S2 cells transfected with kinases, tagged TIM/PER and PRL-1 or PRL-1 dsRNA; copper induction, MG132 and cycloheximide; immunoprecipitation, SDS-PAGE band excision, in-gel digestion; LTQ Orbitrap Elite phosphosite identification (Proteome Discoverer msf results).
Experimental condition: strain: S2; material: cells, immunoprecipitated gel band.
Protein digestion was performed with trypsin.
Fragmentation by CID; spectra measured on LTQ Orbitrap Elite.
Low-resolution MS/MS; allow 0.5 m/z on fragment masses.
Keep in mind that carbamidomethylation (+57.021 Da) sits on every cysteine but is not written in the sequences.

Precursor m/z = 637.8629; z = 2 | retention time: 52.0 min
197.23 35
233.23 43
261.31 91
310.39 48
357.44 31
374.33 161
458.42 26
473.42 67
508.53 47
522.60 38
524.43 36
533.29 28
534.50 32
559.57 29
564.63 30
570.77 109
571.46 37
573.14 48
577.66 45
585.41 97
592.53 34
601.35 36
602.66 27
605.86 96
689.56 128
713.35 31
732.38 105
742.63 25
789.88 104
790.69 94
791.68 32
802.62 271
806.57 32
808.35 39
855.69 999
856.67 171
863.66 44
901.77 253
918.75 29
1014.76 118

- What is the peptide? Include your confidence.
  M(+15.99)LLVICATPIK (0.99)

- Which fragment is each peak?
  802.62 [y7] | 901.77 [y8] | 374.33 [b3] | 689.56 [y6] | 1014.76 [y9] | 261.31 [b2] | 473.42 [b4] | 233.23 [a2] | 357.44 [y3] | 564.63 [y10++] | 918.75 [b8] | 458.42 [y4]

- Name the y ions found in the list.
  y3, y4, y6, y7, y8, y9 and y10.

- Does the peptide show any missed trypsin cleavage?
  None were missed.

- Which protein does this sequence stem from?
  Period circadian protein (per, P07663), residues 364 to 374.

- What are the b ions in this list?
  b2, b3, b4 and b8.